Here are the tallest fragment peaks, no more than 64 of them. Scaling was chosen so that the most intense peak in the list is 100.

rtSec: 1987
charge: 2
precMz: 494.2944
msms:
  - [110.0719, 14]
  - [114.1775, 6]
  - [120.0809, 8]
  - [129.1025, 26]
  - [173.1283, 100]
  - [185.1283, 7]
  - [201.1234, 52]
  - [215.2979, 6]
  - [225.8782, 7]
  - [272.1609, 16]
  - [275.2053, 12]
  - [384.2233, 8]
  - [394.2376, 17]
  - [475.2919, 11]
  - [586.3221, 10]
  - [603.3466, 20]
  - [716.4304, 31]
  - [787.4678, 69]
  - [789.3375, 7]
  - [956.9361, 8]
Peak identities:
y2 +KK	275.21
y4 +AE	475.29
y5 +Q	603.35
y6 +L	716.43
y7 +A	787.47
y7^2	394.24
b2 +SL	201.12
b3 +A	272.16
y1-H2O	129.10
y5-NH3	586.32
a2	173.13
internal-LA	185.13
internal-ALQA	384.22
Candidates:
* SLALQAEKK (99%)
Elemental formula: C43H78N12O14 | Calculated monoisotopic mass: 986.5760 Da | Matched intensity: 87% | Cleavages seen: 5 of 8 | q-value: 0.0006 | Neutral mass: 986.574 Da | Order not fixed by the main ion series: S1-L2, A6-E7

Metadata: The sample analysed here came from Mus musculus. Proteolytic enzyme: trypsin. Recorded with HCD fragmentation (instrument: Orbitrap Exploris 480).